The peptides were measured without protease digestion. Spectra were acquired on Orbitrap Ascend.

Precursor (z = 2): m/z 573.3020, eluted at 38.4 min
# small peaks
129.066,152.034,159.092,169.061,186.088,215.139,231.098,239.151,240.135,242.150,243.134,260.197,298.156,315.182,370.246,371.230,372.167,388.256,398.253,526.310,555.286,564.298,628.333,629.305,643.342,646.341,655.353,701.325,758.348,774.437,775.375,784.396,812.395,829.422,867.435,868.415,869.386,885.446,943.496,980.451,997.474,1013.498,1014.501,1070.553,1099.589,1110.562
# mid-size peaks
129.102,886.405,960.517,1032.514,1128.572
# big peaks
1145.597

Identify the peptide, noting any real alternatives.
GQWKEEQKL
P(correct): 0.99

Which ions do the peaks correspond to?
[(260.197, "y2"), (388.256, "y3"), (646.341, "y5"), (774.437, "y6"), (960.517, "y7"), (186.088, "b2"), (372.167, "b3"), (629.305, "b5"), (758.348, "b6"), (886.405, "b7"), (1014.501, "b8"), (370.246, "y3-H2O"), (371.230, "y3-NH3"), (628.333, "y5-H2O"), (943.496, "y7-NH3"), (169.061, "b2-NH3"), (869.386, "b7-NH3"), (997.474, "b8-NH3"), (564.298, "precursor-H2O++"), (1145.597, "precursor"), (159.092, "immonium W")]

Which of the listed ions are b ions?
b2, b3, b5, b6, b7 and b8.